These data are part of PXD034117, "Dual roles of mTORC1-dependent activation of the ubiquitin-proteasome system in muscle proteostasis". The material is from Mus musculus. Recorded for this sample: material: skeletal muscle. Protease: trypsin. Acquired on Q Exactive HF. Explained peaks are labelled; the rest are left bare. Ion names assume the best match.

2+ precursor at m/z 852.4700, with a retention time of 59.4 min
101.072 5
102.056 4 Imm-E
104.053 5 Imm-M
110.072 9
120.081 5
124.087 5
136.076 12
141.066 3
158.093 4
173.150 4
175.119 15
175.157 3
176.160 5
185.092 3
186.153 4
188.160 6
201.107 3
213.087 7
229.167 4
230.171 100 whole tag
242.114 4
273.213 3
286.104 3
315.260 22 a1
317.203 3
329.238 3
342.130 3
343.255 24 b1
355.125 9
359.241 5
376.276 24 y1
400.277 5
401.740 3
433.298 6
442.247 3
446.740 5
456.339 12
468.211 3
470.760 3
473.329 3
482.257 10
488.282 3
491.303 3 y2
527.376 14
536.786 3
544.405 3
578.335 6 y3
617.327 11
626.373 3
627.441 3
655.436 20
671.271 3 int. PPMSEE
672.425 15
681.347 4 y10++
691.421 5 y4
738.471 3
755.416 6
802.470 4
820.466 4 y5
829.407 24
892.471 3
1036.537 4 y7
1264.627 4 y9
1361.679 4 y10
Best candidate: [TMT6plex]-LPPMSEELSDK[TMT6plex] - 0.99
Mods: a TMT 6/10/11-plex tag on the N-terminus and a TMT 6/10/11-plex tag on K11 | Formula: C69[13C]8H128N14[15N]2O24S | Calculated monoisotopic mass: 1702.9217 Da | Mass error: +2.2 ppm | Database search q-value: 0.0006 | Protein match: Laminin subunit alpha-2 (Lama2, Q60675) | Precursor neutral mass: 1702.925 Da | Residues the ladder does not order: P3-M4, S5-E6
Probable co-eluting peptide: [TMT6plex]-ILAQM[Oxidation]TGTEYMQDPDEEALR (3+, m/z 852.75): 175.12 -> y1; 359.24 -> y3; 456.34 -> b2; 488.28 -> y4; 527.38 -> b3; 617.33 -> y5; 655.44 -> b4; 802.47 -> b5; 829.41 -> y7